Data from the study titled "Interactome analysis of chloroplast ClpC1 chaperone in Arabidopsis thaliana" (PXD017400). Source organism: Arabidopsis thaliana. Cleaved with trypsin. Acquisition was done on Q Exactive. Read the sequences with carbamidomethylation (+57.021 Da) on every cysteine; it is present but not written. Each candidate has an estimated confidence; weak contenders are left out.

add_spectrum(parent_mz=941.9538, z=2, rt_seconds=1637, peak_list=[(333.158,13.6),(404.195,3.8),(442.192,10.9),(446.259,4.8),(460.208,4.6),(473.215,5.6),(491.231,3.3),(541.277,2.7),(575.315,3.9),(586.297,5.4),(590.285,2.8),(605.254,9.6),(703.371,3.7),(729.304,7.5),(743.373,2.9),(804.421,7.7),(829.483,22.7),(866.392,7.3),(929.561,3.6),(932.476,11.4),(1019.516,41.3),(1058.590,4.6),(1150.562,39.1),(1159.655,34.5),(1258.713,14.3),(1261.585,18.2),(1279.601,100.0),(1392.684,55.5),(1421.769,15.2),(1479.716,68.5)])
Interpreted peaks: 575.315 y5, 703.371 y6 +Q, 804.421 y7 +T, 932.476 y8 +Q, 1019.516 y9 +S, 1150.562 y10 +M, 1279.601 y11 +E, 1392.684 y12 +I, 1479.716 y13 +S, 333.158 b3 +FAN, 404.195 b4 +A, 491.231 b5 +S, 1261.585 y11-H2O, 473.215 b5-H2O, 586.297 b6-H2O
Sequence: FANASIEMSQTQESAIR
Confidence in the match: 0.99
Modifications: none
Chemical formula: C78H127N23O29S
Mass error: +2.1 ppm
Bond coverage: 10 of 16